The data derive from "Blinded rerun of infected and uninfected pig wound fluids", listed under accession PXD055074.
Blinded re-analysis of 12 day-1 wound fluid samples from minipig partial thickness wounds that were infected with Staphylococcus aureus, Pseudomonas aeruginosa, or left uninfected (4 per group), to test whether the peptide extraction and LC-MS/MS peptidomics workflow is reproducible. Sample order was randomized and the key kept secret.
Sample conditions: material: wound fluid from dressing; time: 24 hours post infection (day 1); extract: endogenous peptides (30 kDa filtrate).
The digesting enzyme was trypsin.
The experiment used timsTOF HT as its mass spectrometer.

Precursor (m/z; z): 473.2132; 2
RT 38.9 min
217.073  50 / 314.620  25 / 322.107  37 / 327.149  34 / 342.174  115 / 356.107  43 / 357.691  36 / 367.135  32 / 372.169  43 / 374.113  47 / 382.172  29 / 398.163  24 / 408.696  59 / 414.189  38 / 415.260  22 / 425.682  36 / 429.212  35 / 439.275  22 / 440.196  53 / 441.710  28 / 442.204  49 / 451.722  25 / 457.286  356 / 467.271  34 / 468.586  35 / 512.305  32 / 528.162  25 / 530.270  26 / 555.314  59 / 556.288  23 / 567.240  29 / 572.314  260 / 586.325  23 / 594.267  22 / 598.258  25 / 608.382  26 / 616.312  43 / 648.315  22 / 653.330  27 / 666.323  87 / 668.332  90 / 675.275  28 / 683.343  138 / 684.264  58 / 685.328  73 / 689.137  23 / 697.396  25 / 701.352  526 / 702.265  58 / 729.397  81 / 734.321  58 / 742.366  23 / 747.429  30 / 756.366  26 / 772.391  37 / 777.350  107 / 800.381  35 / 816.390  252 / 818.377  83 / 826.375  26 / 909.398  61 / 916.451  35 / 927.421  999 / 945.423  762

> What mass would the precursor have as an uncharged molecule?
Result 944.412 Da; calc: (m/z − 1.00728) × 2.

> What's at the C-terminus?
K, lysine.

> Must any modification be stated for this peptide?
No.

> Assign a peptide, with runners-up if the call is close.
EDEDGRPK
Reliability: 0.99
Runners-up: none

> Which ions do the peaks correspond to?
y6-H2O++ (342.17) | b3-H2O+ (356.11) | b3+ (374.11) | y7++ (408.70) | y4-H2O+ (439.28) | y4+ (457.29) | b5-H2O+ (528.16) | y5+ (572.31) | y6-H2O+ (683.34) | b6-H2O+ (684.26) | y6+ (701.35) | b6+ (702.27) | y7+ (816.39) | precursor+ (945.42)